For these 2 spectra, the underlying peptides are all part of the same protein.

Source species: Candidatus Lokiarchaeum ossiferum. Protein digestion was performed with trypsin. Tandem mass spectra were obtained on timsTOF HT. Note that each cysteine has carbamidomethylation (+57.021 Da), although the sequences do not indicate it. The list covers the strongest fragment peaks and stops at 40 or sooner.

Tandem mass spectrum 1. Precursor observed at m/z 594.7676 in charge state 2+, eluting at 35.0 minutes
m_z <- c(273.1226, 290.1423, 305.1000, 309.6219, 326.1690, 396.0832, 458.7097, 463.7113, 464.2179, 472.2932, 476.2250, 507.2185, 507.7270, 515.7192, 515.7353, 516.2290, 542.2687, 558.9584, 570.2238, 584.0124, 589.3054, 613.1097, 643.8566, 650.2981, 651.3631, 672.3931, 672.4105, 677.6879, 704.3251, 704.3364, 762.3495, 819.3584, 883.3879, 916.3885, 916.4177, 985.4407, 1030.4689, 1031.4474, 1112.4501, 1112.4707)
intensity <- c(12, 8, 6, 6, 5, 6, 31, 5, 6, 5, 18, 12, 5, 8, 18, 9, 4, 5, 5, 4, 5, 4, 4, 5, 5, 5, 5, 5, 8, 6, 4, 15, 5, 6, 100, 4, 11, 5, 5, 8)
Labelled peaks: {"y2": 290.1423, "y3": 476.2250, "y4": 589.3054, "y5": 704.3364, "y6": 819.3584, "y7": 916.4177, "y7^2": 458.7097, "y8": 1030.4689, "y8^2": 515.7353, "b3": 273.1226, "y8-NH3^2": 507.2185}
Call: SANPDDIWDR (prob. 99%)

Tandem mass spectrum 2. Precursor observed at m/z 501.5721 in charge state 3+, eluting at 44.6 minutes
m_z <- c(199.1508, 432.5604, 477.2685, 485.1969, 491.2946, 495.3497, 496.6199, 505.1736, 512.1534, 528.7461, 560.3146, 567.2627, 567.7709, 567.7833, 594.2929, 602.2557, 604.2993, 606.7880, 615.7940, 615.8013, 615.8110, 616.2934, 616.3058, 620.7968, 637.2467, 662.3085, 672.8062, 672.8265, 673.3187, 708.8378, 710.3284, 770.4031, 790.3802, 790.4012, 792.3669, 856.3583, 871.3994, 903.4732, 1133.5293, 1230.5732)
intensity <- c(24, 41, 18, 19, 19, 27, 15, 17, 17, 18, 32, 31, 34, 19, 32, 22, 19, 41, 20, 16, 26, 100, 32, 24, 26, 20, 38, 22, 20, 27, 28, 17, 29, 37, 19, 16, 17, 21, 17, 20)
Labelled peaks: {"y5": 790.4012, "y6": 903.4732, "y8": 1133.5293, "y8^2": 567.2627, "y9": 1230.5732, "y9^2": 615.8013, "y10^2": 672.8265, "b5": 485.1969, "y9-H2O^2": 606.7880}
Call: SANPDDIWDRWK (prob. 99%)

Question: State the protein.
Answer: CR-type domain-containing protein (NEF87_000991, A0ABY6HMQ9).

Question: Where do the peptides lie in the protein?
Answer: SANPDDIWDR (8-17), SANPDDIWDRWK (8-19).

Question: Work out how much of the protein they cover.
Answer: 3%, that is 12 of 356 residues.